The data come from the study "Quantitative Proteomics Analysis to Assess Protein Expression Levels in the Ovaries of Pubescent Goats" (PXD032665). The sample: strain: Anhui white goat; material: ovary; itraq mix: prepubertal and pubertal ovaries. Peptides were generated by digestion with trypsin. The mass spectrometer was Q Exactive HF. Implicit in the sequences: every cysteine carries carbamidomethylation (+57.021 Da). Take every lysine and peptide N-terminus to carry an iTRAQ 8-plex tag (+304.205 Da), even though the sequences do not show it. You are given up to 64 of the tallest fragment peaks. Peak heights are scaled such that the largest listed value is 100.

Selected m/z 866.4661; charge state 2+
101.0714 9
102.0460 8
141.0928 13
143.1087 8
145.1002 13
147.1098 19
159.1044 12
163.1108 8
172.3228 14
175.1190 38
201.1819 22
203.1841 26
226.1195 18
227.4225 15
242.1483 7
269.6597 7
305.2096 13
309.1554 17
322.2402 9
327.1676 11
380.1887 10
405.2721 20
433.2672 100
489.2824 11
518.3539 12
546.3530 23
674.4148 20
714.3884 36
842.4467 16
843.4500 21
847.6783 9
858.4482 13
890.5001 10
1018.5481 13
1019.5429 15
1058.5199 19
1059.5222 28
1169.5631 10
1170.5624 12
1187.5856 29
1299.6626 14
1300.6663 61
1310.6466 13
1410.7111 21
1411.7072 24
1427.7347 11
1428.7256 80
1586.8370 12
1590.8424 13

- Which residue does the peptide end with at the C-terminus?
  Residue: arginine (R).

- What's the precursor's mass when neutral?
  1730.918 Da. Working: subtract the proton mass 1.00728 from the m/z, then multiply by 2.

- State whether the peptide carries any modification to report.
  No, nothing to report.

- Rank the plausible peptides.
  1. QLQSEQPQTAAAR [99%]

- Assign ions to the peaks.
  101.0714 Q immonium | 175.1190 y1 | 305.2096 tag ion | 309.1554 PQT-H2O internal | 327.1676 PQT internal | 405.2721 a1 | 433.2672 b1 | 489.2824 y5 | 518.3539 a2 | 546.3530 b2 | 674.4148 b3 | 714.3884 y7 | 842.4467 y8 | 890.5001 b5 | 1018.5481 b6 | 1019.5429 b6 isotope | 1058.5199 y10 | 1169.5631 y11-NH3 | 1170.5624 y11-NH3 isotope | 1299.6626 y12

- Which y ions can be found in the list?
  y1, y5, y7, y8, y10 and y12.

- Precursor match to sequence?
  Computed m/z 866.4682, giving -2.4 ppm error.